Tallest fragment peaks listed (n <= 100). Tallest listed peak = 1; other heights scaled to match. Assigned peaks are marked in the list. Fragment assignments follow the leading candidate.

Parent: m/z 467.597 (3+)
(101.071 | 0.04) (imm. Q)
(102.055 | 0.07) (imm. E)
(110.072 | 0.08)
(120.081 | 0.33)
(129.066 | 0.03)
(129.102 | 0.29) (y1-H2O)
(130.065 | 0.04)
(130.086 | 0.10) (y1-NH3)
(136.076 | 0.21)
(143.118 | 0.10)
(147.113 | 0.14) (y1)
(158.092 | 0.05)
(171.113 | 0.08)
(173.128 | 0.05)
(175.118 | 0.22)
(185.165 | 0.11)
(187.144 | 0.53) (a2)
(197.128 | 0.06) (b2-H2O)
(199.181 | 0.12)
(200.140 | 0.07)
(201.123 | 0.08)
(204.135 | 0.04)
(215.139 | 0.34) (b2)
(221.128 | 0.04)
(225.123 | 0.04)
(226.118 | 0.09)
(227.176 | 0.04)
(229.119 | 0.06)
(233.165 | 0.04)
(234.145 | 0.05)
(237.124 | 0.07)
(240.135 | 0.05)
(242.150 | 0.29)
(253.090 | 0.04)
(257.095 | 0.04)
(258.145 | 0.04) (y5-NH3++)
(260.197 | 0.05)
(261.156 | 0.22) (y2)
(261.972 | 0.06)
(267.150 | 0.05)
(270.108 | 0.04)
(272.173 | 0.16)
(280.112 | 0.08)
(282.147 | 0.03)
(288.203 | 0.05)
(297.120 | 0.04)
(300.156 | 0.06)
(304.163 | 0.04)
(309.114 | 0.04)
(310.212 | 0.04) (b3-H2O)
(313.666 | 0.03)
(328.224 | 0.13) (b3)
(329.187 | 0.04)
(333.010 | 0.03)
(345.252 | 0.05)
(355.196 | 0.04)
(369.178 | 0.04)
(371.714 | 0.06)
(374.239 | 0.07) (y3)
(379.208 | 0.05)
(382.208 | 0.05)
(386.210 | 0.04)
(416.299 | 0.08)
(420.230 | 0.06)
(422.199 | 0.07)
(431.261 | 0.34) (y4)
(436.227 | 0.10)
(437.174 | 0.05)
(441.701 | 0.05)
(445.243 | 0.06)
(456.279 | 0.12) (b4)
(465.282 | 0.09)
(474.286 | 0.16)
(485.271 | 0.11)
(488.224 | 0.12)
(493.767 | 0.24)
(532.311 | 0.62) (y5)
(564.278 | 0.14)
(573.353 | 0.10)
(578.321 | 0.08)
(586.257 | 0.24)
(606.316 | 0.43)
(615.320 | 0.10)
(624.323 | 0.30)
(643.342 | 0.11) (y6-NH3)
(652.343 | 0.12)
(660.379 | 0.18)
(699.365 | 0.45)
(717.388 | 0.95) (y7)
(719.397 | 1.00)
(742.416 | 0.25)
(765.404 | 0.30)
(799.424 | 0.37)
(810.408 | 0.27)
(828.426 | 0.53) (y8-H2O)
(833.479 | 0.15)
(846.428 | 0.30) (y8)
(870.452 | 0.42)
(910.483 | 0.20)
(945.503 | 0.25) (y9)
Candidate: TILQVEGQTGLNK 99%
Formula: C60H105N17O21
Theoretical neutral mass: 1399.7671 Da
Share of listed intensity explained: 35%
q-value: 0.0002
Order not shown by the fragments: T1-I2, G7-Q8

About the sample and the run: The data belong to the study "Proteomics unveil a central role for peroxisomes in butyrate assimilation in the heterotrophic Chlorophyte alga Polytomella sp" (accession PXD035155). The sample material stems from Polytomella sp. SAG 198.80. Recorded for this sample: strain: SAG 198.80; material: cells; medium: HBP medium with butyrate (1 gC/L); time: exponential growth phase. Cleaved with trypsin. Tandem mass spectra were obtained on Q Exactive HF.